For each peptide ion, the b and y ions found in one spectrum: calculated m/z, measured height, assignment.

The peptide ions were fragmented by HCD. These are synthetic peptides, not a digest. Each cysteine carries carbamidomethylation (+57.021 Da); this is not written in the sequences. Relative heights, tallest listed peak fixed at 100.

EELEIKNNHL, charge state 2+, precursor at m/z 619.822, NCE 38
132.102 <2> [y1] 259.092 <100> [b2] 269.161 <48> [y2] 313.174 <4> [y5^2+] 369.716 <6> [y6^2+]
372.177 <20> [b3] 383.204 <19> [y3] 434.238 <6> [y7^2+] 490.780 <7> [y8^2+] 497.247 <37> [y4]
501.219 <10> [b4] 555.301 <3> [y9^2+] 614.303 <1> [b5] 625.342 <61> [y5] 738.426 <35> [y6]
856.441 <2> [b7] 867.468 <24> [y7] 970.484 <3> [b8] 980.552 <10> [y8]

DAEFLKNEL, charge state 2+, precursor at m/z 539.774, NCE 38
132.102 <28> [y1] 187.071 <100> [b2] 316.114 <56> [b3] 375.187 <8> [y3] 463.182 <10> [b4]
503.282 <46> [y4] 576.266 <4> [b5] 616.366 <14> [y5] 763.435 <6> [y6] 818.404 <4> [b7]

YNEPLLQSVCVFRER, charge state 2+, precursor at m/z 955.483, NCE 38
175.119 <59> [y1] 278.114 <67> [b2] 304.162 <10> [y2] 407.156 <25> [b3] 504.209 <6> [b4]
526.769 <6> [y8^2+] 590.798 <10> [y9^2+] 617.293 <10> [b5] 647.340 <18> [y10^2+] 703.882 <8> [y11^2+]
752.409 <100> [y12^2+] 816.930 <8> [y13^2+] 873.951 <8> [y14^2+] 1052.531 <12> [y8] 1293.673 <8> [y10]
1503.810 <8> [y12]

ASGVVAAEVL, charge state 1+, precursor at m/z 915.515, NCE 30
216.098 <11> [b3] 231.170 <14> [y2] 315.166 <100> [b4] 414.235 <98> [b5] 485.272 <83> [b6]
556.309 <45> [b7] 685.352 <88> [b8] 784.420 <20> [b9]

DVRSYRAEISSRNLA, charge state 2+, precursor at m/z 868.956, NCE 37
203.139 <4> [y2] 371.204 <16> [b3] 458.236 <4> [b4] 473.283 <6> [y4] 489.244 <6> [b8^2+]
560.315 <6> [y5] 647.347 <12> [y6] 683.857 <10> [y12^2+] 710.868 <16> [b12^2+] 760.431 <22> [y7]
761.908 <5> [y13^2+] 767.890 <12> [b13^2+] 777.400 <5> [b6] 811.442 <100> [y14^2+] 824.432 <13> [b14^2+]
848.437 <50> [b7] 889.474 <11> [y8] 1366.707 <5> [y12]

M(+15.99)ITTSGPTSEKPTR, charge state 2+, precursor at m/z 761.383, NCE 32
175.119 <8> [y1] 261.127 <74> [b2] 276.167 <3> [y2] 362.174 <34> [b3] 373.219 <44> [y3]
458.248 <8> [y8^2+] 463.222 <5> [b4] 486.759 <12> [y9^2+] 501.314 <22> [y4] 530.275 <13> [y10^2+]
550.254 <3> [b5] 580.799 <15> [y11^2+] 630.357 <6> [y5] 631.323 <38> [y12^2+] 687.865 <5> [y13^2+]
717.389 <9> [y6] 818.437 <3> [y7] 915.489 <53> [y8] 972.511 <79> [y9] 1059.543 <73> [y10]
1160.591 <62> [y11] 1261.638 <100> [y12] 1374.722 <4> [y13]

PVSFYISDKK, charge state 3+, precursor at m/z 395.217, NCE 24
138.108 <7> [y2^2+] 147.113 <4> [y1] 197.128 <8> [b2] 239.137 <9> [y4^2+] 275.208 <27> [y2]
284.160 <12> [b3] 295.679 <7> [y5^2+] 377.211 <3> [y6^2+] 390.235 <8> [y3] 431.229 <34> [b4]
450.745 <3> [y7^2+] 477.267 <100> [y4] 494.261 <16> [y8^2+] 543.795 <8> [y9^2+] 590.351 <29> [y5]
594.292 <35> [b5] 707.376 <2> [b6] 753.414 <9> [y6] 900.483 <2> [y7] 909.435 <2> [b8]
987.515 <2> [y8]

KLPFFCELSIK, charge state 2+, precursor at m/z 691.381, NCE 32
147.113 <12> [y1] 242.186 <17> [b2] 260.197 <5> [y2] 347.229 <9> [y3] 460.313 <7> [y4]
522.265 <2> [y8^2+] 570.792 <89> [y9^2+] 589.356 <6> [y5] 627.334 <7> [y10^2+] 749.386 <18> [y6]
896.455 <46> [y7] 922.449 <1> [b7] 1043.523 <28> [y8] 1122.565 <5> [b9] 1140.576 <100> [y9]
1235.649 <1> [b10] 1253.660 <7> [y10]

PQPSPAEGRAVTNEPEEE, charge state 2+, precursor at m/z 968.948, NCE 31
148.060 <4> [y1] 226.119 <100> [b2] 277.103 <5> [y2] 406.146 <3> [y3] 410.203 <8> [b4]
503.198 <47> [y4] 632.241 <3> [y5] 764.357 <8> [b8] 766.379 <2> [b15^2+] 830.900 <3> [b16^2+]
856.392 <16> [y16^2+] 895.421 <3> [b17^2+] 1090.564 <3> [b11] 1230.560 <7> [y11] 1359.602 <3> [y12]
1430.639 <2> [y13] 1434.697 <9> [b14] 1527.692 <14> [y14] 1614.724 <2> [y15] 1711.777 <23> [y16]

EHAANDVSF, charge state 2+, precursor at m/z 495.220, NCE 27
166.086 <74> [y1] 253.118 <100> [y2] 267.109 <9> [b2] 319.630 <7> [b6^2+] 338.146 <8> [b3]
369.164 <3> [b7^2+] 409.183 <6> [b4] 412.680 <9> [b8^2+] 523.226 <5> [b5] 638.253 <66> [b6]
737.321 <69> [b7] 824.353 <26> [b8]